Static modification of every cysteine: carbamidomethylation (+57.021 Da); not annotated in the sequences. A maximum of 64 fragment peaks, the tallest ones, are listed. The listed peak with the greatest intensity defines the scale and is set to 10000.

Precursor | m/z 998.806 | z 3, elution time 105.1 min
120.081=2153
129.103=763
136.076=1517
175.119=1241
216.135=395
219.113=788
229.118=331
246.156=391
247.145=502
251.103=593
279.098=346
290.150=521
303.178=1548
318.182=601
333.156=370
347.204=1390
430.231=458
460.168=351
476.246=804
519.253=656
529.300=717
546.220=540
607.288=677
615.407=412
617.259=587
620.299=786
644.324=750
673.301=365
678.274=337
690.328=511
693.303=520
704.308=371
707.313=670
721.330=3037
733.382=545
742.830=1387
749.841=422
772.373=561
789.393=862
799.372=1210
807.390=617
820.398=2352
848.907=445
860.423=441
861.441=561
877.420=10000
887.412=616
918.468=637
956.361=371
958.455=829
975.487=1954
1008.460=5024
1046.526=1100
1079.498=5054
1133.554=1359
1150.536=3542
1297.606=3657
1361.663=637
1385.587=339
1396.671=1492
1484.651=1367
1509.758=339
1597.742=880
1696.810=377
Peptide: SKDVVDYSEENFAIVFAAMGVNMETAR with an M+1 precursor
Estimated probability: 0.90
Next best: none
Modifications: none
Chemical formula: C130H201N33O44S2
Precursor neutral mass: 2993.396 Da (M+1 peak)
Stretches of unproven order: S1-K2, D3-V4, S8-F12
Assignments:
120.081=2153 [imm(F)]
129.103=763 [n/a]
136.076=1517 [imm(Y)]
175.119=1241 [y1]
216.135=395 [b2]
219.113=788 [int. FA]
229.118=331 [n/a]
246.156=391 [y2]
247.145=502 [int. VF]
251.103=593 [int. YS]
279.098=346 [int. DY]
290.150=521 [int. FAA]
303.178=1548 [n/a]
318.182=601 [int. VFA]
333.156=370 [int. NFA]
347.204=1390 [y3]
430.231=458 [b4]
460.168=351 [int. SEEN]
476.246=804 [y4]
519.253=656 [n/a]
529.300=717 [b5]
546.220=540 [n/a]
607.288=677 [y5]
615.407=412 [n/a]
617.259=587 [n/a]
620.299=786 [n/a]
644.324=750 [b6]
673.301=365 [n/a]
678.274=337 [n/a]
690.328=511 [y13-NH3(2+)]
693.303=520 [n/a]
704.308=371 [y6-NH3]
707.313=670 [b12(2+)]
721.330=3037 [y6]
733.382=545 [n/a]
742.830=1387 [b13(2+)]
749.841=422 [n/a]
772.373=561 [n/a]
789.393=862 [n/a]
799.372=1210 [b14(2+)]
807.390=617 [b7]
820.398=2352 [y7]
848.907=445 [b15(2+)]
860.423=441 [n/a]
861.441=561 [n/a]
877.420=10000 [y8]
887.412=616 [n/a]
918.468=637 [n/a]
956.361=371 [n/a]
958.455=829 [n/a]
975.487=1954 [n/a]
1008.460=5024 [y9]
1046.526=1100 [n/a]
1079.498=5054 [y10]
1133.554=1359 [n/a]
1150.536=3542 [y11]
1297.606=3657 [y12]
1361.663=637 [n/a]
1385.587=339 [n/a]
1396.671=1492 [y13]
1484.651=1367 [b13]
1509.758=339 [y14]
1597.742=880 [b14]
1696.810=377 [b15]

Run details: The sample was obtained from Homo sapiens. Sample conditions: material: kidney tissue; method: LC-MS/MS, Q Exactive HF. Proteins were cut into peptides with trypsin. The method of fragmentation was HCD.